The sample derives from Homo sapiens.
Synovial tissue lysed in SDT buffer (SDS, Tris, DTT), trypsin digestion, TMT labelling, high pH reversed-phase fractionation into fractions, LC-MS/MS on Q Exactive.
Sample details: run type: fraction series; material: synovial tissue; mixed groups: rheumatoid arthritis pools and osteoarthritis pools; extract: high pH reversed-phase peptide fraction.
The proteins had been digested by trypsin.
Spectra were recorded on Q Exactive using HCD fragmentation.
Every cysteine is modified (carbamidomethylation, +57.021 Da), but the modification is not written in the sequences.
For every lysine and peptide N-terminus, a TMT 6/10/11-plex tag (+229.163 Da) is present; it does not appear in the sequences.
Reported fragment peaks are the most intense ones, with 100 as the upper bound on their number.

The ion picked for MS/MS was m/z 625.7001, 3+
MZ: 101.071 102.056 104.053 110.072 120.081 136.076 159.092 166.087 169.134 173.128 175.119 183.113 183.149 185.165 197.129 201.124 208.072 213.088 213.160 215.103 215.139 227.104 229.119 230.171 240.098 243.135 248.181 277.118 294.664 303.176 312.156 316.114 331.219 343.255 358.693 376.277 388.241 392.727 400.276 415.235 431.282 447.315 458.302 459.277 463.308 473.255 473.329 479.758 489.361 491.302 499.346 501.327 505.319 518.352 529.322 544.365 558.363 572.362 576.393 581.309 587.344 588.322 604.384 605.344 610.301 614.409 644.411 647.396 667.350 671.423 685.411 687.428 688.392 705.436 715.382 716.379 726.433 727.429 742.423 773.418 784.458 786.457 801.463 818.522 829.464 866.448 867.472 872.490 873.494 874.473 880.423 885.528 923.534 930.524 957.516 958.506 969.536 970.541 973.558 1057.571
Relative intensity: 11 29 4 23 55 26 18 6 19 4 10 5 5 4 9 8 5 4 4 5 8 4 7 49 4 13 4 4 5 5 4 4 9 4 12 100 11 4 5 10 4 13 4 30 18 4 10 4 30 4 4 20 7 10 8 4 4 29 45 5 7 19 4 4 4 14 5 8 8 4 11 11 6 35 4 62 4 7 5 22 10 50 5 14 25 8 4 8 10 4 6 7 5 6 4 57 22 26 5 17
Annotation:
376.28: y1 +K
489.36: y2 +L
576.39: y3 +S
705.44: y4 +E
818.52: y5 +L
331.22: b1 +T
459.28: b2 +Q
588.32: b3 +E
716.38: b4 +Q
829.46: b5 +L
958.51: b6 +E
1057.57: b7 +V
687.43: y4-H2O
431.28: a2
801.46: a5
101.07: imm. Q
102.06: imm. E
230.17: intact tag
ID: TQEQLEVLESLK (confidence 99%)
Mass error: +1.0 ppm; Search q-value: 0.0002; Species: Homo sapiens; Observed mass: 1874.078 Da; Stretches of unproven order: none